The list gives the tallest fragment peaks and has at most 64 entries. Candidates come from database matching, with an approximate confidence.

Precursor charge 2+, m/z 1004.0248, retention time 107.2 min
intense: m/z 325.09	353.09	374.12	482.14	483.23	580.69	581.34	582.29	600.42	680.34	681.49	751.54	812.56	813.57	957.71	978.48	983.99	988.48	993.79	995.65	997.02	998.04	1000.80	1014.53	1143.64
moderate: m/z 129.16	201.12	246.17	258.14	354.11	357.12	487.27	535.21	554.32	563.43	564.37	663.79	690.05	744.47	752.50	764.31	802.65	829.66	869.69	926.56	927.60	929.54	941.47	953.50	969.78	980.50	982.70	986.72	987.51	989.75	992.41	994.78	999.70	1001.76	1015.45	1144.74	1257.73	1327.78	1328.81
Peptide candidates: {"[Gln->pyro-Glu]-QLGAEVVALESDPDLIGAAR": "99%"}
Formula: C87H143N23O31; Calculated mass: 2006.0320 Da; Precursor mass error: +1.5 ppm; Neutral mass: 2006.035 Da
Peak assignments: 246.17 y2 | 374.12 y4 | 487.27 y5 | 600.42 y6 | 812.56 y8 | 927.60 y9 | 1014.53 y10 | 1143.64 y11 | 1327.78 y13 | 353.09 b4 | 482.14 b5 | 581.34 b6 | 680.34 b7 | 751.54 b8 | 993.79 b10 | 564.37 b6-17 | 325.09 a4 | 563.43 b6-18 or y11-18^2 | 582.29 b6 iso1 | 681.49 b7 iso1 | 752.50 b8 iso1 | 813.57 y8 iso1 | 994.78 b10 iso1 | 1015.45 y10 iso1 | 1144.74 y11 iso1

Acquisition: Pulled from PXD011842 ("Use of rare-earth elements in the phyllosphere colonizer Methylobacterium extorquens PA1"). The sample was sourced from Methylorubrum extorquens PA1. Sample details: strain: PA1; material: bacterial cells; setting: in planta (Arabidopsis thaliana phyllosphere). Protein cleavage by trypsin. The peptide ions were fragmented by HCD; the mass spectrometer was Orbitrap Fusion. The fragment scans are low resolution (about ±0.5 m/z).